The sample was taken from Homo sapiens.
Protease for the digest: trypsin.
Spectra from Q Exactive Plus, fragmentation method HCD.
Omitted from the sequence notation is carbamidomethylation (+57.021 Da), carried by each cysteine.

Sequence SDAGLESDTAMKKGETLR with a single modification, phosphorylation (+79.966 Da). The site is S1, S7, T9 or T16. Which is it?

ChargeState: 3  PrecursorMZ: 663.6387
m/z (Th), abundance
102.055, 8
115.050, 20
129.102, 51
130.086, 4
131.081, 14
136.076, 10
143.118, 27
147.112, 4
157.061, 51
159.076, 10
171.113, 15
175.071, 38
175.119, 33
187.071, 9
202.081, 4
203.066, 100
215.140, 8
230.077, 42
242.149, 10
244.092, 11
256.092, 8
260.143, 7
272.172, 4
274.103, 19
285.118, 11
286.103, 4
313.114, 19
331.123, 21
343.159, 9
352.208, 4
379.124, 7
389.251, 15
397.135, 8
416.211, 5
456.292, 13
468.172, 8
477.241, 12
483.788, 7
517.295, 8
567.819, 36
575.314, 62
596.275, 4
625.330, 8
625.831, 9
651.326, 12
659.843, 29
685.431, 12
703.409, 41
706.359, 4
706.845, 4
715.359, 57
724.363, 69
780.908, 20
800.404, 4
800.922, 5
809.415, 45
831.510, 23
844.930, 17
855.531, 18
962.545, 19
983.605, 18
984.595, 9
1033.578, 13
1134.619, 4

The assignment to S7 agrees with y10(2+) at 567.819, y11(2+) at 625.330 and y10 at 1134.619, while the assignment to T9 does not. S7 fits b2 at 203.066, b3 at 274.103 and b4 at 331.123; the alternative, S1, fails to. Agreement with y10(2+) at 567.819, y5 at 575.314 and y6 at 703.409 is found for S7 but not for T16. The modification resides on S7; written in full, SDAGLES[Phospho]DTAMKKGETLR.

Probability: 0.99
Matched peaks: {"y1": 175.119, "y3": 389.251, "y5": 575.314, "y6": 703.409, "y6(2+)": 352.208, "y7": 831.510, "y8": 962.545, "y9": 1033.578, "y9(2+)": 517.295, "y10": 1134.619, "y10(2+)": 567.819, "y11(2+)": 625.330, "b2": 203.066, "b3": 274.103, "b4": 331.123, "y12-H3PO4(2+)": 659.843, "y13-H3PO4(2+)": 724.363, "y14-H3PO4(2+)": 780.908, "y15-H3PO4(2+)": 809.415, "y16-H3PO4(2+)": 844.930, "b3-H2O": 256.092, "b4-H2O": 313.114, "a2": 175.071, "int(GL-CO)": 143.118, "int(DA-CO)": 159.076, "int(GL)": 171.113, "int(DA)": 187.071, "int(TL)": 215.140, "int(AGL)": 242.149, "int(DAG)": 244.092, "int(MK)": 260.143, "int(KGET)": 416.211, "Imm-E": 102.055, "y11(2+) M+1": 625.831}